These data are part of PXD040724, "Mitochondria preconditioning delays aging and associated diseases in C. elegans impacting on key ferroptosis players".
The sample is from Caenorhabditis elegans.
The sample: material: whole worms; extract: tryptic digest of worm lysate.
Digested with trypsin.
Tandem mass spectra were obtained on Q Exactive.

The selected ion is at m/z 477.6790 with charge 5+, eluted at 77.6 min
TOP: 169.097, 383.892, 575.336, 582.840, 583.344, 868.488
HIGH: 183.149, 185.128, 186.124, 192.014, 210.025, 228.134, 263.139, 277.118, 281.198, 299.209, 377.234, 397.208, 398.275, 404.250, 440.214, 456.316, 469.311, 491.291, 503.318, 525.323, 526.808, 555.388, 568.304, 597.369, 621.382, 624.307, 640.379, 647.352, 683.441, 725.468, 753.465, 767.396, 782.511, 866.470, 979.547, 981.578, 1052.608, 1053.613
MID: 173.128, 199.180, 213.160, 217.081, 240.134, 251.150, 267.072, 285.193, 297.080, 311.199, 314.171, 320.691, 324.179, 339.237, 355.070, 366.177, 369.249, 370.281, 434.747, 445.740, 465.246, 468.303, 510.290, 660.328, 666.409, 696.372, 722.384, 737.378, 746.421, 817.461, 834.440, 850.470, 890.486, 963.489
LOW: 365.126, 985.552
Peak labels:
ion	m/z
y4	404.25
y5 +V	503.32
y6 +H	640.38
y6^2	320.69
y7 +L	753.47
y7^2	377.23
y8 +D	868.49
y8^2	434.75
y9 +I	981.58
y9^2	491.29
y10 +A	1052.61
y10^2	526.81
y11^2 +P	575.34
y11^3	383.89
b2 +GK	186.12
b3 +L	299.21
b4 +V	398.28
b5 +A	469.31
b6 +Q	597.37
b7 +K	725.47
b9^2 +PI	468.30
b10^2 +N	525.32
b11^2 +D	582.84
y8-H2O	850.47
y19-NH3^2	985.55
b2-NH3	169.10
b3-H2O	281.20
a4	370.28
internal AI	185.13
internal LV	213.16
internal IN	228.13
internal APA	240.13
internal LH	251.15
internal KPI	339.24
internal DLH	366.18
internal PAID	397.21
internal PIND	440.21
internal DLHV	465.25
internal PAIDL	510.29
internal PAIDLH	647.35
b11^2 iso1	583.34
y10 iso1	1053.61
Best match: GKLVAQKPINDAPAIDLHVGSIK
Assignment confidence: 99%
Elemental formula: C107H182N30O31 | Monoisotopic mass: 2383.3587 Da | Precursor mass error: -0.0 ppm | Share of listed intensity explained: 71% | From protein: transketolase (tkt-1, O17759) | Precursor neutral mass: 2383.359 Da | Order not shown by the fragments: G1-K2, P8-I9, G20-K23